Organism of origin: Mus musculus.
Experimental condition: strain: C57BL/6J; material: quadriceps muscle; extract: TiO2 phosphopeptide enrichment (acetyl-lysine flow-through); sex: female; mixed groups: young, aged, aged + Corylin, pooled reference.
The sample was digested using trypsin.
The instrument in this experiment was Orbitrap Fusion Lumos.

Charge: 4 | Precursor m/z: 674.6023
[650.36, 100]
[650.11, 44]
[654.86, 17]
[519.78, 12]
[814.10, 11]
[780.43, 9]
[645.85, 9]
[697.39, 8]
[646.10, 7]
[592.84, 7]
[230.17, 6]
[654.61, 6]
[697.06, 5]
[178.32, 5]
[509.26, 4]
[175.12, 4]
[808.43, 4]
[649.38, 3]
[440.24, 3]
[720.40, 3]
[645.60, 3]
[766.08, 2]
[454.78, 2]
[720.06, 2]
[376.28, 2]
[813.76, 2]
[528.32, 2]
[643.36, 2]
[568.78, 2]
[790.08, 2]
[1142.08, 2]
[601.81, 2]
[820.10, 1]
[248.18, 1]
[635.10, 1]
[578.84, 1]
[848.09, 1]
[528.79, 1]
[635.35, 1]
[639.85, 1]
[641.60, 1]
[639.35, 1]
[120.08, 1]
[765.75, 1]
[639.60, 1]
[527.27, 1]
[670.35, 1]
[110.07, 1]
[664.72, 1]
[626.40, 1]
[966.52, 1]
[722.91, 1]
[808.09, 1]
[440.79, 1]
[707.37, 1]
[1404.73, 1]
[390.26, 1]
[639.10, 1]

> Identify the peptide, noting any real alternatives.
(tmt)-GK(tmt)YTFEIFDGK(tmt)DS(ph)HQR
Reliability: very high, 99%

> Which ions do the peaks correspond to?
110.07 -> imm H | 120.08 -> imm F | 175.12 -> y1 | 230.17 -> intact tag | 440.24 -> y3 | 454.78 -> b4(2+) | 509.26 -> y4-H3PO4 | 519.78 -> y7-H3PO4(2+) | 528.32 -> b5(2+) | 568.78 -> y7(2+) | 592.84 -> b6(2+) | 649.38 -> b7(2+) | 650.11 -> precursor-H3PO4(4+) | 650.36 -> precursor-H3PO4(4+)+i | 670.35 -> precursor-NH3(4+) | 697.06 -> b12(3+) | 697.39 -> b12(3+)+i | 707.37 -> y10-H3PO4(2+) | 722.91 -> b8(2+) | 780.43 -> b9(2+)

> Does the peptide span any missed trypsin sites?
2 (after K2 and K11).

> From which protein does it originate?
Myomesin 2 (Myom2, Q14BI5), residues 1299 to 1314.

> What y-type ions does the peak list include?
y1, y3 and y7.